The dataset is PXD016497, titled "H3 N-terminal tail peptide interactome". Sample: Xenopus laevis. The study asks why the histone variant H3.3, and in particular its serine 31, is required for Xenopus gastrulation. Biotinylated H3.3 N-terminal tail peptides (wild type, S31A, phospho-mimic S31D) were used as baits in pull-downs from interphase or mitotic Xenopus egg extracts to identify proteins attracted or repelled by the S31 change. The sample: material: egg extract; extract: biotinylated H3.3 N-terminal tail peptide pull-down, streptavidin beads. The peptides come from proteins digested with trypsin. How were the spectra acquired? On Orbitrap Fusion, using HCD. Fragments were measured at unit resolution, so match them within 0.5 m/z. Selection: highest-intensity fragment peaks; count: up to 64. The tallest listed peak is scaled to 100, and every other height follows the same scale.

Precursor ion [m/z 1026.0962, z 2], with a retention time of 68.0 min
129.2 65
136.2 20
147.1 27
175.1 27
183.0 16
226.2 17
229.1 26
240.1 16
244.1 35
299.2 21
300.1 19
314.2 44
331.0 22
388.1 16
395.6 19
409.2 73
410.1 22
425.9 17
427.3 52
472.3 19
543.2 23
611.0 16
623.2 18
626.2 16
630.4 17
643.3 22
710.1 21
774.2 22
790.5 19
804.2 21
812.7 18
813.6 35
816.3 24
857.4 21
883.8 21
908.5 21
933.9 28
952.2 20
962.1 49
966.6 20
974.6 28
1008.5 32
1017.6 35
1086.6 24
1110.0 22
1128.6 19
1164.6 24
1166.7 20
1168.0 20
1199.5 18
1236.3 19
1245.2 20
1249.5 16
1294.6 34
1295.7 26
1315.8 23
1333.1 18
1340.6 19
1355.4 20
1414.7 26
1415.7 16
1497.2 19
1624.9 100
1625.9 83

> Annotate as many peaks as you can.
ion	m/z
y15	1624.9
y15 M+1	1625.9
b4-H2O	409.2
b4	427.3
y18 2+	962.1
b3	314.2
precursor-H2O 2+	1017.6
y1	175.1
y2-NH3	229.1
y13	1414.7
y10	1086.6
y12	1315.8
b4-H2O M+1	410.1
b15 2+	790.5
y4	472.3
y13 M+1	1415.7

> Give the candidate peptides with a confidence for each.
KGKLPIVNDSDELVAIIAR [99%]